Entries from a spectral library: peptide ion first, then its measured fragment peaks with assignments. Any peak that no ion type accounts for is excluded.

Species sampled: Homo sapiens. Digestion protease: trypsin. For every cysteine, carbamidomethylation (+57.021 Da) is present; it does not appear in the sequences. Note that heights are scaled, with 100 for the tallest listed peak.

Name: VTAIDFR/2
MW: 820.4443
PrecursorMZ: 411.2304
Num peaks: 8
229.119 2 int ID
322.187 70 y2
437.218 22 y3
533.277 6 y4-NH3
550.298 21 y4
621.335 100 y5
705.363 5 y6-NH3
722.384 75 y6
ID confidence: 0.99

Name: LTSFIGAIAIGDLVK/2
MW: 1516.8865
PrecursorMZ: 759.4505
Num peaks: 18
284.163 8 b3-H2O
313.186 7 int GAIA
336.156 4 int TSF
421.245 16 a4
431.228 31 b4-H2O
449.240 16 b4
531.313 34 y5
535.339 8 y11++
562.327 8 b5
644.397 32 y6
690.389 6 b7
715.430 49 y7
828.520 27 y8
899.555 24 y9
956.577 100 y10
1069.660 22 y11
1216.734 9 y12
1303.763 25 y13
ID confidence: 0.99